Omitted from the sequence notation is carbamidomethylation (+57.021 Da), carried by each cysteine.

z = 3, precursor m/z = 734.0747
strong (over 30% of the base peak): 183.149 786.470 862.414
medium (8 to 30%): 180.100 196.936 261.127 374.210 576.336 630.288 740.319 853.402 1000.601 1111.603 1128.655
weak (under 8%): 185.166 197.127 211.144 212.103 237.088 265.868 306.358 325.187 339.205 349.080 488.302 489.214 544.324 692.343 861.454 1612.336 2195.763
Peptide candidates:
1. IM[Oxidation]IIGM[Oxidation]GNPIQTLPISAASLK 90%
Formula: C97H170N24O29S2
Calculated mass: 2199.2007 Da
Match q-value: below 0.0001
Species: Sordaria macrospora
Residues the ladder does not order: I1-M2, I4-N8, P9-I10, T12-L13, P14-I15, S16-K21
Marked peaks: 183.149 int(PI-CO) | 197.127 b2-CH4SO | 211.144 int(PI) | 212.103 int(NP) | 261.127 b2 | 325.187 int(NPI) | 374.210 b3 | 576.336 y6 | 786.470 y8 | 862.414 b8 | 1000.601 y10 | 1128.655 y11

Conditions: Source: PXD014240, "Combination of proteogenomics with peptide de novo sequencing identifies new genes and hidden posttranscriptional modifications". The sample was sourced from Sordaria macrospora. The sample: strain: R19027 (wild type); genotype: wild type; genome: PRJNA391581; material: mycelium; time: 7 days; medium: BMM liquid medium; method: trypsin digestion, pH 8. Enzyme used for proteolysis: trypsin.